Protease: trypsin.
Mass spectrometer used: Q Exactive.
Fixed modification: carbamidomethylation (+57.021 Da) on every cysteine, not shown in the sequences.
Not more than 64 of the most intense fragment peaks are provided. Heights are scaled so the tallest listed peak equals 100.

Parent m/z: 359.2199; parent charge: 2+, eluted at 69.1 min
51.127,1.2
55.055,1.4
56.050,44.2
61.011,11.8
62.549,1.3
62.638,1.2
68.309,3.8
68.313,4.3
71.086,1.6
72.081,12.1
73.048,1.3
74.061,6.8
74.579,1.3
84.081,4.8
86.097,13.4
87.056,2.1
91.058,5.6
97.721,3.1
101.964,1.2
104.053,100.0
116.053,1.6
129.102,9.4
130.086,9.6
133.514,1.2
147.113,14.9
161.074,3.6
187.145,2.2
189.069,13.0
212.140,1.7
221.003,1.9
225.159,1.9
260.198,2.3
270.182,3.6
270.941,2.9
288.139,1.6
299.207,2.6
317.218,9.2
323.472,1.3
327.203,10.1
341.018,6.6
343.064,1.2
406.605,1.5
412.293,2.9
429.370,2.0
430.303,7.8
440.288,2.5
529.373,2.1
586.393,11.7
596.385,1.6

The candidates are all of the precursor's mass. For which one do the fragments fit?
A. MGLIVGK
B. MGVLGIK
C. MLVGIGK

MGVLGIK (B).

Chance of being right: 99%
Fragment annotation:
V immonium: 72.081
K-NH3 immonium: 84.081
L/I immonium: 86.097
M immonium: 104.053
y_1-H2O: 129.102
y_1-NH3: 130.086
y_1: 147.113
a_2: 161.074
b_2: 189.069
y_2: 260.198
int. GVL: 270.182
b_3: 288.139
y_3-H2O: 299.207
y_3: 317.218
int. GVLG: 327.203
y_4-H2O: 412.293
y_4: 430.303
y_5: 529.373
y_6: 586.393